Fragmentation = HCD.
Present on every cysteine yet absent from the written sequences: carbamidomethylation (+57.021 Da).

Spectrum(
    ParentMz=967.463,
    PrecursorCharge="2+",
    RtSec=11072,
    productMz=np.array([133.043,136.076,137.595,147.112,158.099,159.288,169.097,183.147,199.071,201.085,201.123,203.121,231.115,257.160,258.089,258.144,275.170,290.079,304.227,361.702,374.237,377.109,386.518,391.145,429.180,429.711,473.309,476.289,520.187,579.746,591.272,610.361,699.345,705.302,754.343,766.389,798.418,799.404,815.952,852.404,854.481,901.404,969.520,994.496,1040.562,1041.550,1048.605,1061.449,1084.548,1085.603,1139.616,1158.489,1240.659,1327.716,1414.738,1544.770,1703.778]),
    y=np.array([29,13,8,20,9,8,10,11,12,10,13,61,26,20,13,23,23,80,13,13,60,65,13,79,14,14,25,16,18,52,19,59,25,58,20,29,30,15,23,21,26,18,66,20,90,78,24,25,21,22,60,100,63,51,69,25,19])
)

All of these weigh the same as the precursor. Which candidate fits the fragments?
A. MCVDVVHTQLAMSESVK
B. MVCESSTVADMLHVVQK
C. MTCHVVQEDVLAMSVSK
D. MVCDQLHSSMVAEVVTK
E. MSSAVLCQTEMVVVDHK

B: MVCESSTVADMLHVVQK. The counts of b and y ions that match are 2 for A, 17 for B, 1 for C, 5 for D and 1 for E.

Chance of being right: 0.99
Labelled peaks: y9 1040.562; int. CE 290.079; b3 391.145; y13 1414.738; y8 969.520; int. CES 377.109; y11 1240.659; a2 203.121; y10 1139.616; y3 374.237; y5 610.361; y12 1327.716; imm(C(cam)) 133.043; y7 854.481; b2 231.115; y13-NH3^2+ 699.345; y4 473.309; y2-NH3 258.144; y2 275.170; y15^2+ 852.404; y1 147.112; y2-H2O 257.160; y15 1703.778; b4 520.187; int. TV 201.123